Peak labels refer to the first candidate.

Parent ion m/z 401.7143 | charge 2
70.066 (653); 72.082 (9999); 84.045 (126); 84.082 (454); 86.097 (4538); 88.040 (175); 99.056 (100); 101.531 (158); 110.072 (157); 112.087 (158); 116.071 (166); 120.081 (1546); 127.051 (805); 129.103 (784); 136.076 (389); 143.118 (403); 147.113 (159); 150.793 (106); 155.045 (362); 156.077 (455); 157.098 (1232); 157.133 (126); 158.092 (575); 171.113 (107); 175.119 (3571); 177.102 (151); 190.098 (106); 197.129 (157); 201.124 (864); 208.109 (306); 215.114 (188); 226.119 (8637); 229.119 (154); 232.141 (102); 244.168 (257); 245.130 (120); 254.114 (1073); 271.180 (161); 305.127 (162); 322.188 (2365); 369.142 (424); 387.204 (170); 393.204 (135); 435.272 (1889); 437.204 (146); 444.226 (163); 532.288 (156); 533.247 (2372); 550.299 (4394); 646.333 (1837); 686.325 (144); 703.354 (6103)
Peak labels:
| m/z | ion |
|---|---|
| 175.12 | y1 |
| 232.14 | y2 |
| 533.25 | y5 |
| 646.33 | y6 |
| 703.35 | y7 |
| 157.10 | b2 |
| 158.09 | y1-NH3 |
| 215.11 | y2-NH3 |
| 686.33 | y7-NH3 |
| 129.10 | a2 |
| 393.20 | prec-NH3++ |
| 127.05 | int N(-nh3)G-CO |
| 143.12 | int GI-CO |
| 155.05 | int N(-nh3)G |
| 171.11 | int GI |
| 72.08 | imm(V) |
| 86.10 | imm(L/I) |
| 112.09 | imm(R-NH3) |
| 120.08 | imm(F) |
Peptide: VGIN(-nh3)GFGR (confidence 0.70)

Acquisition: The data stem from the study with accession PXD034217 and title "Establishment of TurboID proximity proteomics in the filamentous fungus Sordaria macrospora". Sample from Sordaria macrospora. The sample: material: mycelium; medium: Sordaria Westergaard's medium with 50 nM biotin and 40 mg/L arginine; time: 4 days growth; treatment: biotin boost 10 µM, 30 min; extract: biotin affinity purification (Strep-Tactin). enzyme=trypsin. The peptides were measured on Q Exactive HF. The peak lists were processed by MaxQuant, which moves fragments of known charge to their 1+ m/z.